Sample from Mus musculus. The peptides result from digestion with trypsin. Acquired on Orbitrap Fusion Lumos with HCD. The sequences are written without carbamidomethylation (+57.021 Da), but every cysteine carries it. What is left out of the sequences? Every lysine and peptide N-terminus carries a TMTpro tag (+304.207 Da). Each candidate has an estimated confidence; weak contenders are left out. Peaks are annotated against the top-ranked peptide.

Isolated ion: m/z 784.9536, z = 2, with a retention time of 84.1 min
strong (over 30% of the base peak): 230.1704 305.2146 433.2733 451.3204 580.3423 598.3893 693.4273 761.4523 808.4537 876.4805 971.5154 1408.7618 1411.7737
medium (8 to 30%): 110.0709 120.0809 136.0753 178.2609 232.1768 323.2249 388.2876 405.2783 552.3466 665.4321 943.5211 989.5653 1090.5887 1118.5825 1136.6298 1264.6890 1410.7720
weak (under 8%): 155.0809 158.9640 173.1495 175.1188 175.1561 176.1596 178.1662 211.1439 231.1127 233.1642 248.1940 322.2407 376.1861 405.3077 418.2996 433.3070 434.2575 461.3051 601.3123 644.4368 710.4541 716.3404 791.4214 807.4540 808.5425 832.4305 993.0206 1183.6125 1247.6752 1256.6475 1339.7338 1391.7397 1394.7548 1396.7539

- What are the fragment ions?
  - 451.3204: y_1
- 598.3893: y_2
- 761.4523: y_3
- 876.4805: y_4
- 989.5653: y_5
- 1136.6298: y_6
- 433.2733: b_1
- 580.3423: b_2
- 693.4273: b_3
- 808.4537: b_4
- 971.5154: b_5
- 1118.5825: b_6
- 433.3070: y_1-18
- 791.4214: b_4-17
- 405.2783: a_1
- 552.3466: a_2
- 665.4321: a_3
- 943.5211: a_5
- 1090.5887: a_6
- 376.1861: int(FLD)
- 120.0809: immonium F
- 136.0753: immonium Y
- 305.2146: intact tag

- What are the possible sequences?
  QFLDYFK
ID confidence: 99%

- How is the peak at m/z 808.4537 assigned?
  At m/z 808.4537 the ion is b_4, which denotes the first 4 residues (QFLD), charge 1+.

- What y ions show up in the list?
  y1, y2, y3, y4, y5 and y6.

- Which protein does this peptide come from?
  Ubiquitin-like modifier-activating enzyme 1 Y (Uba1y, P31254), residues 974 to 980 (not unique: other genes encoding it, 1).

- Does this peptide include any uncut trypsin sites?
  It has none.